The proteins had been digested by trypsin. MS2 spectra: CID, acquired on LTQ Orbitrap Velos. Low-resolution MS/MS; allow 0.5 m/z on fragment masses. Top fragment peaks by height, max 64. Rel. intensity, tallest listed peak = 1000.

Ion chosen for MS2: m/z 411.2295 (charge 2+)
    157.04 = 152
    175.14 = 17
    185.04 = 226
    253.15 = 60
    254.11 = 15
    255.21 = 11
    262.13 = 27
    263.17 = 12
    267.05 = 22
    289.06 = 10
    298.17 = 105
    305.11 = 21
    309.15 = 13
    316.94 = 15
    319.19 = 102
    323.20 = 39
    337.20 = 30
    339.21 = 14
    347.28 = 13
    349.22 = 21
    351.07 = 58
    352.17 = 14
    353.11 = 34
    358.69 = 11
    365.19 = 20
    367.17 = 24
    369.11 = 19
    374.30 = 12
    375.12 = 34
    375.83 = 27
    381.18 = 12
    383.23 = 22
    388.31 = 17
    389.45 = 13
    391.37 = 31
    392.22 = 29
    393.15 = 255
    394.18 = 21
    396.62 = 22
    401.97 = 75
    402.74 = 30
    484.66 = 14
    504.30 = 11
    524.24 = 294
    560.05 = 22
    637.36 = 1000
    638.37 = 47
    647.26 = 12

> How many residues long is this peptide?
7 residues long.

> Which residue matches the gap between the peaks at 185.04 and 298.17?
Delta = 113.13; match: leucine or isoleucine (L/I) (residue mass 113.08).

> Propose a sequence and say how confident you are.
1) ALLDFSR 0.98

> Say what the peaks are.
157.04,y1-H2O or a2
185.04,b2
262.13,y2
298.17,b3
319.19,y5^2
375.83,y6^2
524.24,y4
637.36,y5
638.37,y5 iso1

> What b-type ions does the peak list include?
b2 and b3.

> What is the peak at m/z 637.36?
The peak at m/z 637.36 is assigned to y5, which represents the last 5 residues (LDFSR), charge 1+.

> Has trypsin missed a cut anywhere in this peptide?
None were missed.